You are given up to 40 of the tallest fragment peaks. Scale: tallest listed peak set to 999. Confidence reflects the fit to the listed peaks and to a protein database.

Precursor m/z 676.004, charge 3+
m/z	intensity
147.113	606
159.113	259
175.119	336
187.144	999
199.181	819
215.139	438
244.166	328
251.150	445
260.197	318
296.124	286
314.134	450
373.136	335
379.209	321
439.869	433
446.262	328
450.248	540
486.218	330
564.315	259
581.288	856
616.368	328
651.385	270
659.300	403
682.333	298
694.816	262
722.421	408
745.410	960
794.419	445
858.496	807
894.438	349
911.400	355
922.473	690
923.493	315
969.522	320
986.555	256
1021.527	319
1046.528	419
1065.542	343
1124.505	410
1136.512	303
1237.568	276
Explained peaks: y3++ (187.14); y6 (745.41); b6 (581.29); y7 (858.50); y1 (147.11); b5 (450.25); b2 (251.15); b9 (911.40); int(DEQ) (373.14); int(DEQL) (486.22); y5 (616.37); b4 (379.21); y8-NH3 (969.52); y2 (260.20); b7 (682.33); y8 (986.56)
Proposed peptide: LHGAAMTNDEQLENEIIK
How sure: very high
Other candidates: none
Modifications: none
Share of listed intensity explained: 47%
Cleavages seen: 13 of 17

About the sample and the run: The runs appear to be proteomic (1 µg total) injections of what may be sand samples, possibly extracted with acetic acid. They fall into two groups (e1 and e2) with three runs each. Digestion: trypsin. Fragmentation by HCD.